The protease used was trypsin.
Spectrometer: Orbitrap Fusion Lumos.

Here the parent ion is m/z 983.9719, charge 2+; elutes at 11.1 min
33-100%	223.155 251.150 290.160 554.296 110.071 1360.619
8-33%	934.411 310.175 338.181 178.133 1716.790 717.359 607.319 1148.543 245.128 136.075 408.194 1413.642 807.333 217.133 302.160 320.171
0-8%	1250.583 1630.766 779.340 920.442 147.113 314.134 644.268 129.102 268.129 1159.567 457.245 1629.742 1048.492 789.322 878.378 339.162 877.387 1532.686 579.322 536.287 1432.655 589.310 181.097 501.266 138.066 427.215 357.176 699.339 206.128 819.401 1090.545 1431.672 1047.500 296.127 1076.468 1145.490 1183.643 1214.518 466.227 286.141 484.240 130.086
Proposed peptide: HISPTAPDTLGC(cam)YPFYK
Assignment confidence: secure, 99%
Modifications: carbamidomethylation on C12
Cleavages seen: 13 of 16
Measured neutral mass: 1965.929 Da
Order not shown by the fragments: H1-I2, P4-T5, P7-D8
Interpreted peaks:
- imm. H, 110.07
- y(1)-H2O, 129.10
- y(1)-NH3, 130.09
- imm. Y, 136.08
- y(1), 147.11
- internal PF-CO, 217.13
- a(2), 223.16
- internal PF, 245.13
- b(2), 251.15
- internal SPT-H2O, 268.13
- internal SPT, 286.14
- y(2), 310.18
- internal PDT, 314.13
- b(3)-H2O, 320.17
- b(3), 338.18
- internal SPTA, 357.18
- internal YPF, 408.19
- internal PDTL, 427.22
- y(3), 457.25
- internal PDTLG, 484.24
- b(5), 536.29
- y(4), 554.30
- a(6), 579.32
- b(6)-H2O, 589.31
- b(6), 607.32
- internal PDTLGC(cam), 644.27
- y(5), 717.36
- b(8), 819.40
- y(6), 877.39
- b(9), 920.44
- y(7), 934.41
- y(8), 1047.50
- b(11), 1090.55
- y(9), 1148.54
- b(12), 1250.58
- y(11), 1360.62
- b(13), 1413.64
- y(12), 1431.67
- y(14), 1629.74
- y(15), 1716.79